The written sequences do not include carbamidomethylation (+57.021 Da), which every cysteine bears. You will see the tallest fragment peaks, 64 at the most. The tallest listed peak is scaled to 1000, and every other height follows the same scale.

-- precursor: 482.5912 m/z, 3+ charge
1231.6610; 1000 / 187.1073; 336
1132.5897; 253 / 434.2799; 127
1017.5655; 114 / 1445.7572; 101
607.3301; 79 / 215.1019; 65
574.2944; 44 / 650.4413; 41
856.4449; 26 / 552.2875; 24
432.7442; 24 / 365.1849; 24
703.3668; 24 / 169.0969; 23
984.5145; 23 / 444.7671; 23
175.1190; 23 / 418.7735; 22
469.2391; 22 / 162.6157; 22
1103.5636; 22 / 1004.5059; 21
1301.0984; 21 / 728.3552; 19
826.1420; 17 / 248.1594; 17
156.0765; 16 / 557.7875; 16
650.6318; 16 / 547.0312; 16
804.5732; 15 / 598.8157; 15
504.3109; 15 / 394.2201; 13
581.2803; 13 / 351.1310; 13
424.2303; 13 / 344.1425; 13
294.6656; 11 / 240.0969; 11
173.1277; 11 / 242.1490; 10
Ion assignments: [(248.1594, "y2+ +TK"), (504.3109, "y4+ +KQ"), (444.7671, "y7++ +IRD"), (1017.5655, "y8+ +E"), (1132.5897, "y9+ +D"), (1231.6610, "y10+ +V"), (215.1019, "b2+ +DV"), (607.3301, "y10-H2O++"), (187.1073, "a2+"), (1445.7572, "parent+"), (344.1425, "internal VDE")]
Best candidate: DVVDEIRDKQTK
P(correct): 99%
Modifications: none
Elemental formula: C60H104N18O23
Matched intensity: 73%
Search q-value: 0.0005
Order taken from the database: D1-V2, I6-D8, K9-Q10, T11-K12

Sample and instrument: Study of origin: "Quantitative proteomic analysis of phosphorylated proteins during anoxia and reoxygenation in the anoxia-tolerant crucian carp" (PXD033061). The sample comes from Carassius carassius. Recorded for this sample: material: brain; extract: phosphopeptides (TiO2 enrichment). Protease for the digest: trypsin. Instrument: Q Exactive.